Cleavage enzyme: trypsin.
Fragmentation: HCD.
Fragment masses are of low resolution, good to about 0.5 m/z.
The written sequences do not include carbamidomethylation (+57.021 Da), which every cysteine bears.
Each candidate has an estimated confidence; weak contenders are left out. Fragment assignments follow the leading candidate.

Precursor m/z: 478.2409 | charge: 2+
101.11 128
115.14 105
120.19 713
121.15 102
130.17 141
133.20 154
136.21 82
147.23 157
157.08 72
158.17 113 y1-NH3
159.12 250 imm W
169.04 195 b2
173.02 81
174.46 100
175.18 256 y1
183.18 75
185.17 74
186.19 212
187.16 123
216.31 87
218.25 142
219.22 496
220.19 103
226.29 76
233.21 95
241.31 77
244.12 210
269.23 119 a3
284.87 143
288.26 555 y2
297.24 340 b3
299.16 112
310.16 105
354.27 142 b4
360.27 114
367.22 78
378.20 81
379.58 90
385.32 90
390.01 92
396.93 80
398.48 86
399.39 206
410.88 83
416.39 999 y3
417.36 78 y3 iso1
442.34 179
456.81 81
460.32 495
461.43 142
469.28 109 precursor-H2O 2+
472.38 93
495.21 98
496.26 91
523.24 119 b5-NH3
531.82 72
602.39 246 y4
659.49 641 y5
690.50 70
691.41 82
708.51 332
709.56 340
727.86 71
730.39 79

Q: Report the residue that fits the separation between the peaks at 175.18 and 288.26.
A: The separation is 113.08, consistent with leucine or isoleucine (L/I) at residue mass 113.08.

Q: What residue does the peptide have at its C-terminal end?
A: Arginine, symbol R.

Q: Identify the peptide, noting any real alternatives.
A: [-17.0265]-QGQGWQLR (99%)